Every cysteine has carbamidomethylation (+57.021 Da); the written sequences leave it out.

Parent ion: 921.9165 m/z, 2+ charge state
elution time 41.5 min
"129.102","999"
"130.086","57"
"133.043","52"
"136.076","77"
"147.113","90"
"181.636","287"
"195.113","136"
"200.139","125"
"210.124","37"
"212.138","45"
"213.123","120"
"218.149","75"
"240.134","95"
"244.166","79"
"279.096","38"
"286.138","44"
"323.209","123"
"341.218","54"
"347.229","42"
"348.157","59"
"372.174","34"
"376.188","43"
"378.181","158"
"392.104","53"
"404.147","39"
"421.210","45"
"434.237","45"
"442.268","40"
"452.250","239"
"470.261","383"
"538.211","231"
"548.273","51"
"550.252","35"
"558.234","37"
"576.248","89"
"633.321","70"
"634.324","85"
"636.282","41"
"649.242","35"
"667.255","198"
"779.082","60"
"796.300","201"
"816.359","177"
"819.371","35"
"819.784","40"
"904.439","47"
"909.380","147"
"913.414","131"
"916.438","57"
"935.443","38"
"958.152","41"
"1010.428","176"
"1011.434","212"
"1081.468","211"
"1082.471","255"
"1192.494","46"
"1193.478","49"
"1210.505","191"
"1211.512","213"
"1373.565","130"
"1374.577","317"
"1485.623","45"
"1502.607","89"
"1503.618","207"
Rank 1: [Formyl]-LAKEYEATLEECCAK (probable)
Mods: formylation on the N-terminus; Monoisotopic mass: 1841.8176 Da; Precursor mass error: +0.5 ppm; Share of listed intensity explained: 70%; Bond coverage: 13 of 14; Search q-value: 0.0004; Protein match: Albumin (ALB, P02769); Position in protein: 372-386; Species: Bos taurus; Neutral mass: 1841.818 Da; Order taken from the database: L1-A2
Interpreted peaks: y1 at 147.113, y2 at 218.149, y3 at 378.181, y4 at 538.211, y5 at 667.255, y6 at 796.300, y7 at 909.380, y8 at 1010.428, y9 at 1081.468, y10 at 1210.505, y11 at 1373.565, y12 at 1502.607, b2 at 213.123, b3 at 341.218, b4 at 470.261, b5 at 633.321, y1-H2O at 129.102, y1-NH3 at 130.086, y2-H2O at 200.139, y5-H2O at 649.242, y10-H2O at 1192.494, y10-NH3 at 1193.478, b2-H2O at 195.113, b3-H2O at 323.209, b4-H2O at 452.250, b8-H2O at 916.438, a4 at 442.268, internal LEE at 372.174, internal CCA at 392.104, internal KEY at 421.210, internal KEYE at 550.252, imm. C(cam) at 133.043, imm. Y at 136.076, y8 M+1 at 1011.434, y9 M+1 at 1082.471, y10 M+1 at 1211.512

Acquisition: The analysed material came from Mus musculus. Sample conditions: material: keratinocytes; genotype: Cre-inducible TurboID-MAP3K1 transgenic. The digesting enzyme was trypsin. The mass spectrometer used was Orbitrap Eclipse, with HCD as the fragmentation method.